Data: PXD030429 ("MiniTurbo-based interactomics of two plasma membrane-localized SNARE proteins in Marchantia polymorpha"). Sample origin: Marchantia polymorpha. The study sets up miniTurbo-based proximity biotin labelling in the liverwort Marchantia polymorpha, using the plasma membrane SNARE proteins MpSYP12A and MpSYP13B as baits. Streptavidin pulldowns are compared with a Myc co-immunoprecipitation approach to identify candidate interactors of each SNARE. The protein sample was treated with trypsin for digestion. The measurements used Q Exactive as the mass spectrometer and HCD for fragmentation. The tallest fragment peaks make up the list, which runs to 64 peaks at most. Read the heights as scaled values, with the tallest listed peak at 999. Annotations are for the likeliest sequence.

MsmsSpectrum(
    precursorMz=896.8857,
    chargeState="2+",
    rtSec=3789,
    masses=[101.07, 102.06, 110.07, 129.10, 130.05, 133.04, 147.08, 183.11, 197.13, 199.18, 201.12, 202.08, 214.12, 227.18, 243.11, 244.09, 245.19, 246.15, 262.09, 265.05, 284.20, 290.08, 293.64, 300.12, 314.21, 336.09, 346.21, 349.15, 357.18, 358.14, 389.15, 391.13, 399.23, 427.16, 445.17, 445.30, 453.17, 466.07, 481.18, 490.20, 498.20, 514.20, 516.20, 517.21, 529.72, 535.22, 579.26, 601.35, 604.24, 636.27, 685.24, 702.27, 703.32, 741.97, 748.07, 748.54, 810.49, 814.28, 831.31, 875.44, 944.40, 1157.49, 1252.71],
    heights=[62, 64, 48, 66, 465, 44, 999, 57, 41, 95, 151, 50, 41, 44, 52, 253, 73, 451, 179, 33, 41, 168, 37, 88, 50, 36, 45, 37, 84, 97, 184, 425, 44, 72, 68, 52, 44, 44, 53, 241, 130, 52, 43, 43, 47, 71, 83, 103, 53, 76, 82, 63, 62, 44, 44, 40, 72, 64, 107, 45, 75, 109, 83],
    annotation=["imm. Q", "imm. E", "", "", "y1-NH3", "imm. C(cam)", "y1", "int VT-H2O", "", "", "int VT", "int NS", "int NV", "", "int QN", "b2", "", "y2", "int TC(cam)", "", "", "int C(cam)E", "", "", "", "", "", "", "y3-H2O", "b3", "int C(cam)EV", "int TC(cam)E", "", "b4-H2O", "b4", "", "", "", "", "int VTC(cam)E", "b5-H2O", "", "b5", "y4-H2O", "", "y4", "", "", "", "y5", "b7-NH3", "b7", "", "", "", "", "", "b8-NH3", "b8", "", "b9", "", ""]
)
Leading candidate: DQNSAGEEINVTC(cam)EVQ
ID confidence: 99%
Modifications: carbamidomethylation on C13; Chemical formula: C70H113N21O32S; Monoisotopic mass: 1791.7581 Da; Share of listed intensity explained: 73%; Cleavages seen: 11 of 15; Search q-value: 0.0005; Source protein: ATP synthase subunit beta, chloroplastic (atpB, P06284); Position in protein: 49-64; Neutral mass: 1791.757 Da; Peptide ends: one end was not made by the enzyme; Order taken from the database: D1-Q2, G6-E7, N10-V11, C13-E14